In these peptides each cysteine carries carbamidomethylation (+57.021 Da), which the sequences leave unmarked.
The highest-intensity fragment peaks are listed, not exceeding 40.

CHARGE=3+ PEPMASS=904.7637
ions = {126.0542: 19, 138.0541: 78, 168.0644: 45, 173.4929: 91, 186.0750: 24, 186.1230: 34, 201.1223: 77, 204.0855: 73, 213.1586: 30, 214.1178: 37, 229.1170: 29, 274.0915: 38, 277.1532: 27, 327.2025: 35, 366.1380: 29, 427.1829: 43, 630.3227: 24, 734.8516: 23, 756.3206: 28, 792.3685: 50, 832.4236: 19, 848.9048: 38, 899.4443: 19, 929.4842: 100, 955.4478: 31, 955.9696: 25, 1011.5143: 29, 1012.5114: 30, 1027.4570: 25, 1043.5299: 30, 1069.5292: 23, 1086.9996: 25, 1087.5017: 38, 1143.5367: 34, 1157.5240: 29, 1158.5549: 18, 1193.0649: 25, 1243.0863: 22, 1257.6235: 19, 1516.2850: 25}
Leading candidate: EVTDMNLNVIN(+0.98)EGGIDKLGEYMEK
Match probability: 85%
PTMs: deamidation on N11
Molecular formula: C115H186N28O43S2
Theoretical neutral mass: 2711.2670 Da
Intensity explained: 22%
Backbone bonds with an ion: 5 of 23
Species: Mus musculus
Observed mass: 2711.269 Da
Residues the ladder does not order: E1-V2, T3-V9, E12-L18, G19-K24
Fragment matches: y6+ = 756.3206, y13++ = 734.8516, y14++ = 792.3685, y15++ = 848.9048, b2+ = 229.1170, b4-H2O+ = 427.1829, a2+ = 201.1223, int(LNV) = 327.2025

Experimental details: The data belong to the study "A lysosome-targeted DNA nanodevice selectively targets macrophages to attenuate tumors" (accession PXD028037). Sample from Mus musculus. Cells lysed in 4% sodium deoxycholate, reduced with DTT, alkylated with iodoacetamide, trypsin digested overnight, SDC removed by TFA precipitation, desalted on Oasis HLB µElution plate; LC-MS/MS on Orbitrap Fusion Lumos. The protease used was trypsin. Spectra were recorded on Orbitrap Fusion Lumos using HCD fragmentation.